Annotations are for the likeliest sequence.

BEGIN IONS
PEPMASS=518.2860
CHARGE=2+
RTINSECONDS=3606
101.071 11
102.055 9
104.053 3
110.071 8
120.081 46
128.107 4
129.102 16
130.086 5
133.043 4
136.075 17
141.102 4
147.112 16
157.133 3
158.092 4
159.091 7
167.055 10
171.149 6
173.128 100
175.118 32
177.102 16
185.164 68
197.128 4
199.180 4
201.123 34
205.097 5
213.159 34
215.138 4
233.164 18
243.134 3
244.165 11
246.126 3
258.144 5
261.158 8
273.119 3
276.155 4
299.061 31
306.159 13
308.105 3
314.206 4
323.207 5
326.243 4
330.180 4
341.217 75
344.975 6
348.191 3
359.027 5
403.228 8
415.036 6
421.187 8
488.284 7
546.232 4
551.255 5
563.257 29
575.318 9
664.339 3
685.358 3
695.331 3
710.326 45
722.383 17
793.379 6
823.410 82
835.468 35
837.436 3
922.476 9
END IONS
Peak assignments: 175.118 (y1), 403.228 (y3), 563.257 (y4), 710.326 (y5), 823.410 (y6), 922.476 (y7), 213.159 (b2), 326.243 (b3), 158.092 (y1-NH3), 273.119 (y2-NH3), 546.232 (y4-NH3), 185.164 (a2), 421.187 (int(LFC[+57.0215])), 120.081 (imm F), 133.043 (imm C(cam))
Call: LVLFC[+57.0215]IDR
Confidence: firm
Modifications: carbamidomethylation on C5
Backbone bonds with an ion: 6 of 7
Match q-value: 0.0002
Protein match: PAT complex subunit CCDC47 (LOC116303154, A0A6P8INP2)
Position in protein: 394-401

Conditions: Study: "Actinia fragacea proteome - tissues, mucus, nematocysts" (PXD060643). Biological source: Actinia fragacea. Proteolytic enzyme: trypsin. The instrument in this experiment was Q Exactive HF.